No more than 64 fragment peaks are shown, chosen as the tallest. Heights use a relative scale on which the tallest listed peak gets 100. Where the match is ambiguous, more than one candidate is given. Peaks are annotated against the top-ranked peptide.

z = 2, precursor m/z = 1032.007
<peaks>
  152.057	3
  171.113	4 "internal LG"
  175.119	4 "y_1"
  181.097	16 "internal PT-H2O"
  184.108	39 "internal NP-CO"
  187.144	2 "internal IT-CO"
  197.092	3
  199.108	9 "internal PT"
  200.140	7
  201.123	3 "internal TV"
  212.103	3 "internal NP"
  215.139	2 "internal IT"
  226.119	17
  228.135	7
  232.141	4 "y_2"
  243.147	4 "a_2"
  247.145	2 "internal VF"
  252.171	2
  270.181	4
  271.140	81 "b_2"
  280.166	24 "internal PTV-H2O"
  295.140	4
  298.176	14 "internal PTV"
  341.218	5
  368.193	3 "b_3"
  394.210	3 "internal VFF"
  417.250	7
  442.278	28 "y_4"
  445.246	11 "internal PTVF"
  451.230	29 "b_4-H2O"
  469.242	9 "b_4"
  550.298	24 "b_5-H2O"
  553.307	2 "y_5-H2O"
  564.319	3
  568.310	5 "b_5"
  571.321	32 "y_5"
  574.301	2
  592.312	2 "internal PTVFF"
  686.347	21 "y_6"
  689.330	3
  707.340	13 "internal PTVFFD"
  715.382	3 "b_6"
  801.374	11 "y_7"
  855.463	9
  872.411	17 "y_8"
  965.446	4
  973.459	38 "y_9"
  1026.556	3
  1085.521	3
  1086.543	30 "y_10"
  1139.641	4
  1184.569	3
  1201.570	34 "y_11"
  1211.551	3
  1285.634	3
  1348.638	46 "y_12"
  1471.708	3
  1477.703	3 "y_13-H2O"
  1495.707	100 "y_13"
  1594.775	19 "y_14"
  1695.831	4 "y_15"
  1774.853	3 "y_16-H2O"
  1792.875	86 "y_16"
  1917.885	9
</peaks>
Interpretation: [Carbamidomethyl]-VNPTVFFDITADDEPLGR
Certainty: favoured, 70%
Neutral mass: 2061.999 Da

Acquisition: The sample originates from Mus musculus. The sample: strain: NOD; material: pancreatic islets. Enzyme: trypsin. Measured on timsTOF. Charge deconvolution was applied to those fragments whose charge was readable.